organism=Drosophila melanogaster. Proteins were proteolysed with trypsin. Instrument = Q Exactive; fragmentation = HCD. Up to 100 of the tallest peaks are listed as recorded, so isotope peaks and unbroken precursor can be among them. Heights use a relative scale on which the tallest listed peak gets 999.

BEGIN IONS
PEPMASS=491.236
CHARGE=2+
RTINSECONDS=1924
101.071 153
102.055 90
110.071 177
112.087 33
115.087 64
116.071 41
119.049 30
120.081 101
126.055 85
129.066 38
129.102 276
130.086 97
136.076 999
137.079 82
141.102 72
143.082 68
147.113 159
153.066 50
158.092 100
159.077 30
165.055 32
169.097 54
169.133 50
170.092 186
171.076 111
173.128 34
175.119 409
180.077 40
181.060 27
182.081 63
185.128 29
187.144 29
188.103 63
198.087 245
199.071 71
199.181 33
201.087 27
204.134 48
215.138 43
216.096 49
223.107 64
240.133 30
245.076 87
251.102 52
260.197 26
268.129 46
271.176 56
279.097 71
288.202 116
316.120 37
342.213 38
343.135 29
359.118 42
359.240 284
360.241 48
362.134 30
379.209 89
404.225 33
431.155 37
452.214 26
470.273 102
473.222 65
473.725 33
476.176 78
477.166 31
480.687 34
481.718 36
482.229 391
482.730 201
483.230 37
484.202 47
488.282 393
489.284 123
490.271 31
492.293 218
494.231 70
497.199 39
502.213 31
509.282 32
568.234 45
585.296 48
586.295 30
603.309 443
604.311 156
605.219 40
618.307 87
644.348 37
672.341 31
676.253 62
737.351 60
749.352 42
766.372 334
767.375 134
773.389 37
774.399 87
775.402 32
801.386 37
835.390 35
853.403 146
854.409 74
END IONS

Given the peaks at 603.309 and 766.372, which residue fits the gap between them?
Gap 163.063: tyrosine (Y), residue mass 163.063.

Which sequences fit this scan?
QSYDEALR, probability 99%

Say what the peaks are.
101.071	a1
102.055	E immonium
112.087	R-NH3 immonium
136.076	Y immonium
137.079	Y immonium isotope
158.092	y1-NH3
175.119	y1
185.128	int AL
188.103	a2
198.087	b2-H2O
199.071	b2-NH3
201.087	int EA
216.096	b2
223.107	int SY-CO
245.076	int DE
251.102	int SY
271.176	y2-NH3
279.097	int YD
288.202	y2
342.213	y3-NH3
359.240	y3
360.241	y3 isotope
362.134	b3-NH3
470.273	y4-H2O
476.176	b4-H2O
477.166	b4-NH3
482.229	p-H2O++
482.730	p-H2O++ isotope
483.230	p-H2O++ 2nd isotope
488.282	y4
489.284	y4 isotope
585.296	y5-H2O
586.295	y5-H2O isotope
603.309	y5
604.311	y5 isotope
605.219	b5-H2O
676.253	b6-H2O
749.352	y6-NH3
766.372	y6
767.375	y6 isotope
835.390	y7-H2O
853.403	y7
854.409	y7 isotope

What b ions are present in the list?
b2.